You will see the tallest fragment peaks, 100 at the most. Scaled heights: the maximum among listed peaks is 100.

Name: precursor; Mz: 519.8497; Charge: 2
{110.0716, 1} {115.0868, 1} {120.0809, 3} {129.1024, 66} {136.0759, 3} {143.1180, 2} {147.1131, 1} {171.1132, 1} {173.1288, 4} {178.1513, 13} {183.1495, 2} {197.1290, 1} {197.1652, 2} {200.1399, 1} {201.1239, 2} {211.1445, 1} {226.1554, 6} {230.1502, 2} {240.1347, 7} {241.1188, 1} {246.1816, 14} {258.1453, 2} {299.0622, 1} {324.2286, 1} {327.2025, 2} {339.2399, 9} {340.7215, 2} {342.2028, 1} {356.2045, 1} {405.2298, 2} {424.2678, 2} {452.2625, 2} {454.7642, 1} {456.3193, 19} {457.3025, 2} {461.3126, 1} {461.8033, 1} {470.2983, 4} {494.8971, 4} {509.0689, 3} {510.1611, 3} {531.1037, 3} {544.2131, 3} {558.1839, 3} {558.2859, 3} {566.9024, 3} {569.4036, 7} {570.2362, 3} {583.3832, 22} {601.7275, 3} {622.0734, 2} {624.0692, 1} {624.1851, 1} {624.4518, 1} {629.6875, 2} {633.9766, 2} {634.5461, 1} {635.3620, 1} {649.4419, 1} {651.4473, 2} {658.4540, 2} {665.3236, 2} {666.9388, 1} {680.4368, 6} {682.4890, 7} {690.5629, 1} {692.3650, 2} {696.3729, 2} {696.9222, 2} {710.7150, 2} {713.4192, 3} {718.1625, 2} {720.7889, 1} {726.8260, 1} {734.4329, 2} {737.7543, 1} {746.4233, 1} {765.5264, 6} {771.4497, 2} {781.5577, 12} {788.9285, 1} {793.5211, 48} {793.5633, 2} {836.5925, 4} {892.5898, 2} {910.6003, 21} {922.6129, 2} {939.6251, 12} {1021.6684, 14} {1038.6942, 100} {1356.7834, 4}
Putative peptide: KEVILPIKV
Posterior probability: 0.99
Modifications: none | Backbone bonds with an ion: 8 of 8 | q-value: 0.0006 | Organism: Homo sapiens
Peak annotations: 1038.6942 [prec], 793.5211 [b7], 583.3832 [b5], 910.6003 [y8], 456.3193 [y4], 246.1816 [y2], 781.5577 [y7], 339.2399 [int PIK], 240.1347 [b2-H2O], 682.4890 [y6], 569.4036 [y5], 765.5264 [a7], 680.4368 [b6], 470.2983 [b4], 258.1453 [b2], 892.5898 [y8-H2O], 340.7215 [b6 2+], 230.1502 [a2], 241.1188 [b2-NH3], 342.2028 [int EVI], 461.3126 [b8 2+], 324.2286 [int ILP]

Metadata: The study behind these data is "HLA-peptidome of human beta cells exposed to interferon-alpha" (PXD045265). organism=Homo sapiens. Conditions of this sample: strain: ECN90 beta-cell line; material: pancreatic beta cells; treatment: interferon-alpha; fraction: odd HPLC fractions pool. Protease treatment was omitted before the peptides were measured. Data acquired on Q Exactive HF.